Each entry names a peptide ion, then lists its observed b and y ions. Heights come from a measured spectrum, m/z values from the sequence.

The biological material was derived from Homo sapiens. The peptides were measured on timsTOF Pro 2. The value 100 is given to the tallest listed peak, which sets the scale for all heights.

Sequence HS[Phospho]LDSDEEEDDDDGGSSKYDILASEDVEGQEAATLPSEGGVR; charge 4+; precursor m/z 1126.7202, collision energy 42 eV
175.119 59 y1
351.182 41 y7(2+)
388.230 23 y4
517.273 29 y5
604.305 23 y6
701.358 100 y7
735.234 22 b6
814.442 47 y8
820.249 32 b14(2+)
864.277 43 b7
915.489 44 y9
986.527 67 y10
993.320 26 b8
1057.564 34 y11
1138.885 22 b20(2+)
1186.606 10 y12
1195.427 38 b21(2+)
1237.389 26 b10
1251.969 31 b22(2+)
1314.665 19 y13
1352.416 20 b11
1371.686 28 y14
1395.525 16 b25(2+)
1453.038 32 b26(2+)
1467.443 11 b12
1500.729 14 y15
1567.094 28 b28(2+)
1582.470 13 b13
1639.492 11 b14
1659.634 37 b30(2+)
1714.824 26 y17
1783.545 15 b16
1870.577 12 b17
1930.899 6 y19
1998.672 6 b18

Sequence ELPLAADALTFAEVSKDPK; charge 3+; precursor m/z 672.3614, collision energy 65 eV
244.166 90 y2
359.193 63 y3
574.320 32 y5
673.388 67 y6
802.430 63 y7
838.449 100 y16(2+)
873.468 44 y8
1020.536 48 y9
1121.584 57 y10
1562.806 11 y15
1675.890 50 y16

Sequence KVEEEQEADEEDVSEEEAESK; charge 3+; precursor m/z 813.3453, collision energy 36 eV
147.113 100 y1
234.145 36 y2
357.213 58 b3
363.187 29 y3
434.225 23 y4
436.703 57 b7(2+)
486.256 40 b4
563.267 10 y5
615.298 47 b5
692.310 54 y6
743.357 23 b6
821.352 29 y7
872.400 38 b7
908.384 62 y8
943.437 20 b8
1007.453 16 y9
1058.464 15 b9
1122.480 23 y10
1187.506 7 b10
1316.549 6 b11
1431.576 22 b12

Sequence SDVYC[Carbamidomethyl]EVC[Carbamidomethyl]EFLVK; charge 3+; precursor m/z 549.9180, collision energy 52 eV
203.066 50 b2
246.181 100 y2
302.135 43 b3
359.265 56 y3
506.334 14 y4
625.229 7 b5
635.376 33 y5
754.271 41 b6
795.407 40 y6
894.475 47 y7
1183.549 35 y9

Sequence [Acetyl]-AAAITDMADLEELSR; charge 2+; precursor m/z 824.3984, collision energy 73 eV
185.092 70 b2
256.129 83 b3
262.151 45 y2
369.213 68 b4
375.235 50 y3
470.261 54 b5
504.278 42 y4
585.288 54 b6
633.320 54 y5
716.328 62 b7
746.404 71 y6
861.431 35 y7
932.468 59 y8
1063.509 83 y9
1178.536 100 y10
1279.583 40 y11
1392.667 38 y12

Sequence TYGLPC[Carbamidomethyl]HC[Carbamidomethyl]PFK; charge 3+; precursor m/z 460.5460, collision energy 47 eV
265.118 68 b2
294.181 57 y2
391.234 100 y3
473.207 76 y7(2+)
551.265 62 y4
688.324 87 y5
848.354 59 y6
945.407 55 y7

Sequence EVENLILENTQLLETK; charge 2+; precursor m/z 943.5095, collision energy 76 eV
229.118 34 b2
248.160 30 y2
358.161 24 b3
377.203 42 y3
472.204 33 b4
490.287 35 y4
585.288 29 b5
603.371 34 y5
698.372 34 b6
731.430 10 y6
811.456 45 b7
832.477 27 y7
940.499 24 b8
946.520 22 y8
1054.542 12 b9
1075.563 100 y9
1155.589 16 b10
1188.647 95 y10
1301.731 77 y11
1396.732 7 b12
1414.815 13 y12
1528.858 7 y13
1638.859 14 b14
1657.901 26 y14

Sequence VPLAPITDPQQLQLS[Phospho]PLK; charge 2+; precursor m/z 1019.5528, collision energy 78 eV
197.128 78 b2
260.197 31 y2
310.213 45 b3
357.250 52 y3
381.250 100 b4
478.302 46 b5
524.248 45 y4
591.386 7 b6
637.332 35 y5
692.434 11 b7
765.391 43 y6
807.461 43 b8
878.475 34 y7
904.514 12 b9
1032.572 24 b10
1134.592 12 y9
1160.631 23 b11
1231.645 54 y10
1273.715 13 b12
1346.672 20 y11
1401.774 32 b13
1447.719 21 y12
1514.858 20 b14
1560.803 34 y13
1657.856 47 y14
1728.893 20 y15
1841.977 24 y16

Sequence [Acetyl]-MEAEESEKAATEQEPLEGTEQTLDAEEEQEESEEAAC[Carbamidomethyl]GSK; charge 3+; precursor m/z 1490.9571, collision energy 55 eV
147.113 80 y1
291.166 64 y3
374.138 38 b3
451.197 58 y4
503.181 31 b4
522.234 86 y5
593.271 96 y6
632.223 44 b5
719.255 50 b6
722.314 35 y7
727.291 63 y13(2+)
803.333 83 b14(2+)
848.298 31 b7
851.356 93 y8
938.388 100 y9
976.393 44 b8
1047.430 20 b9
1067.431 81 y10
1118.467 87 b10
1120.461 34 y20(2+)
1196.474 49 y11
1219.515 43 b11
1231.032 66 b22(2+)
1324.532 49 y12
1348.557 34 b12
1433.606 8 y26(2+)
1453.575 35 y13
1476.616 27 b13
1498.128 51 y27(2+)
1582.617 28 y14
1605.658 32 b14
1711.660 36 y15
1782.697 67 y16
1815.795 8 b16
1897.724 68 y17
1944.838 16 b17

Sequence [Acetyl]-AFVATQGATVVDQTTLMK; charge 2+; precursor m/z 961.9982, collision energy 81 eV
261.123 49 b2
278.153 39 y2
360.192 100 b3
391.237 18 y3
431.229 38 b4
492.285 32 y4
532.277 24 b5
593.333 31 y5
660.335 4 b6
717.357 37 b7
721.391 27 y6
788.394 9 b8
836.418 51 y7
935.487 14 y8
1034.555 23 y9
1135.603 43 y10
1206.640 17 y11
1263.661 11 y12
1391.720 7 y13
1492.768 13 y14
1563.805 24 y15
1662.873 12 y16

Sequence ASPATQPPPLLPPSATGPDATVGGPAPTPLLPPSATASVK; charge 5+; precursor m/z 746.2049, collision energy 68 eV
404.250 95 y4
556.273 87 b6
576.335 68 y6
653.325 67 b7
663.367 71 y7
760.420 100 y8
857.473 51 y9
960.515 63 b10
1180.694 59 y12
1449.831 54 y15

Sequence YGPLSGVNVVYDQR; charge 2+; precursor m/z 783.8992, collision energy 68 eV
175.119 7 y1
221.092 5 b2
303.178 100 y2
318.145 3 b3
418.204 8 y3
431.229 2 b4
518.261 3 b5
575.282 8 b6
581.268 15 y4
674.351 7 b7
680.336 18 y5
779.405 18 y6
788.394 5 b8
887.462 12 b9
893.448 42 y7
986.531 1 b10
992.516 23 y8
1049.537 30 y9
1136.569 48 y10
1249.654 12 y11
1346.706 5 y12
1403.728 3 y13

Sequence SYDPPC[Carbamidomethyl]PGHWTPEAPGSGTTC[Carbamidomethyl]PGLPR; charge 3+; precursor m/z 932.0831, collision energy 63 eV
251.103 14 b2
270.169 11 y5(2+)
272.172 19 y2
366.130 21 b3
385.256 12 y3
442.277 14 y4
451.232 6 y8(2+)
463.182 9 b4
523.258 9 y10(2+)
539.330 100 y5
560.235 15 b5
600.296 23 y12(2+)
635.814 46 y13(2+)
649.767 4 b11(2+)
698.293 20 b12(2+)
699.361 36 y6
700.335 12 y14(2+)
720.266 12 b6
748.862 27 y15(2+)
762.814 13 b13(2+)
798.333 14 b14(2+)
799.386 5 y16(2+)
800.408 20 y7
817.319 7 b7
846.859 9 b15(2+)
892.425 10 y17(2+)
901.456 8 y8
918.886 9 b17(2+)
947.397 15 b18(2+)
958.477 13 y9
1011.399 5 b9
1037.992 8 y20(2+)
1045.510 11 y10
1048.444 4 b20(2+)
1102.531 22 y11
1166.534 12 y22(2+)
1197.478 10 b10
1199.584 28 y12
1215.060 10 y23(2+)
1262.039 12 b24(2+)
1270.621 8 y13
1298.526 16 b11
1395.579 6 b12
1399.663 2 y14
1496.716 6 y15
1524.621 8 b13
1595.658 10 b14
1597.764 8 y16
1920.902 4 y18